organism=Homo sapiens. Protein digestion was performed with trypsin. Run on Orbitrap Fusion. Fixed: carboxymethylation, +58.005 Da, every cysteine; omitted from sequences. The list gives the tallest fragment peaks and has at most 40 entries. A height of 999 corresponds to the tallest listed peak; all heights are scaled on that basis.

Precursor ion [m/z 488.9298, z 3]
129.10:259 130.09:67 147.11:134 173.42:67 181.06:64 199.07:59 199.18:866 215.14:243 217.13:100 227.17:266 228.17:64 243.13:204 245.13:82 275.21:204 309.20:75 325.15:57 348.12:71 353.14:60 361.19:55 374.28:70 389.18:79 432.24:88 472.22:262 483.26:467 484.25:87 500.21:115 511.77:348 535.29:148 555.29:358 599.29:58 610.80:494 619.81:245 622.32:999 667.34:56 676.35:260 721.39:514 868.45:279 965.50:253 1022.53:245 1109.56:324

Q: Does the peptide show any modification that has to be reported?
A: None to report.

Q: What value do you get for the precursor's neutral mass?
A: That works out to 1463.768 Da: (m/z − 1.00728) × 3.

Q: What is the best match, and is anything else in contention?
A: ILESGPFVSCVKK, 0.99

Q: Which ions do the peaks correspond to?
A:
147.11 → y1
275.21 → y2
374.28 → y3
535.29 → y4
622.32 → y5
721.39 → y6
868.45 → y7
965.50 → y8
483.26 → y8++
1022.53 → y9
511.77 → y9++
1109.56 → y10
555.29 → y10++
619.81 → y11++
676.35 → y12++
227.17 → b2
129.10 → y1-H2O
130.09 → y1-NH3
610.80 → y11-H2O++
667.34 → y12-H2O++
199.18 → a2
215.14 → LE-CO internal
217.13 → PF-CO internal
228.17 → VK internal
243.13 → LE internal
245.13 → PF internal
348.12 → VSC internal
389.18 → CVK internal

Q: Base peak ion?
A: The peak at m/z 622.32 is y5: the last 5 residues (SCVKK), charge 1+.

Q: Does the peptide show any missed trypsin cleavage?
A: Yes; the enzyme missed 1, after K12.

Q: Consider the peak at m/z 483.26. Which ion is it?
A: You are looking at y8++ at m/z 483.26, which corresponds to the last 8 residues (PFVSCVKK), charge 2+.